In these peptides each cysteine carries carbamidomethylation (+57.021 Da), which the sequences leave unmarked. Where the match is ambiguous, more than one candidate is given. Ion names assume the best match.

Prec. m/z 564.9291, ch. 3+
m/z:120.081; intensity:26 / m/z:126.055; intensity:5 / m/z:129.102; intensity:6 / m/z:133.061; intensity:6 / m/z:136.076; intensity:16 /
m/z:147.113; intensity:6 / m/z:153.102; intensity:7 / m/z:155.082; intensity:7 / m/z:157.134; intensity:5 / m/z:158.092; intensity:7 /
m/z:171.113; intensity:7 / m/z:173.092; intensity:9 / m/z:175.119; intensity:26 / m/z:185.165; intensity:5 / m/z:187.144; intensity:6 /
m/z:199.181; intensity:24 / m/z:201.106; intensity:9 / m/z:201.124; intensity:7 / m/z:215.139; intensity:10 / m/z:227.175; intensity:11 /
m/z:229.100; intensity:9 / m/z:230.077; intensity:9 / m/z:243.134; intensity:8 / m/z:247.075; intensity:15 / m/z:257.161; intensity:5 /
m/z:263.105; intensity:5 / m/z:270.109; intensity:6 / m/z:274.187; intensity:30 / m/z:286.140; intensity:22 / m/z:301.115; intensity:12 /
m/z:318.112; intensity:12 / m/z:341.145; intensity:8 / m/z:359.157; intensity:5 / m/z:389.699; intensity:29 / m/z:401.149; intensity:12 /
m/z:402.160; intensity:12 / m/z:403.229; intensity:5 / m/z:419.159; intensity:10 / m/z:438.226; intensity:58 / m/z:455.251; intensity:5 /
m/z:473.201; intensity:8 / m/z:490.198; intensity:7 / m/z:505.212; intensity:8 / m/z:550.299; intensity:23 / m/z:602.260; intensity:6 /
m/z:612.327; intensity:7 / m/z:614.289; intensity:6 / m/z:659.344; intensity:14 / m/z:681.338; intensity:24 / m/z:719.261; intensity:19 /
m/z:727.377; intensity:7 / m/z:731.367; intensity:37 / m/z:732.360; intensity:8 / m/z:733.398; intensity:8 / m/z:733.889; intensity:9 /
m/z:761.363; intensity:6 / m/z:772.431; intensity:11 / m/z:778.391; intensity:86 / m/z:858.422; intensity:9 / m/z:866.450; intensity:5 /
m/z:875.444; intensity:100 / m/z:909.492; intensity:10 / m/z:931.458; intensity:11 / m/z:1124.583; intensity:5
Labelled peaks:
ion	m/z
imm(F)	120.081
internal AT-H2O	155.082
y1-NH3	158.092
internal AT	173.092
y1	175.119
internal PM-CO	201.106
internal PM	229.100
internal ND	230.077
b2	247.075
y2-NH3	257.161
y2	274.187
internal AND	301.115
b3	318.112
internal DATA	359.157
y6++	389.699
b4-H2O	401.149
internal TAND	402.160
y3	403.229
b4	419.159
y7++	438.226
b5	490.198
internal PMFE	505.212
y4	550.299
internal PPMFE	602.260
y5	681.338
b7	719.261
y6-NH3	761.363
y6	778.391
y7-NH3	858.422
y7	875.444
Likeliest peptide: MDATANDVPPMFEVR [near certain]
Modifications: none
Chemical formula: C72H113N19O24S2
Theoretical neutral mass: 1691.7647 Da
Error: +0.4 ppm
Cleavages seen: 12 of 14
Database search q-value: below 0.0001
Measured neutral mass: 1691.765 Da
Order not shown by the fragments: M1-D2, N6-D7

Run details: Protein cleavage by trypsin. MS2 fragmentation method: HCD.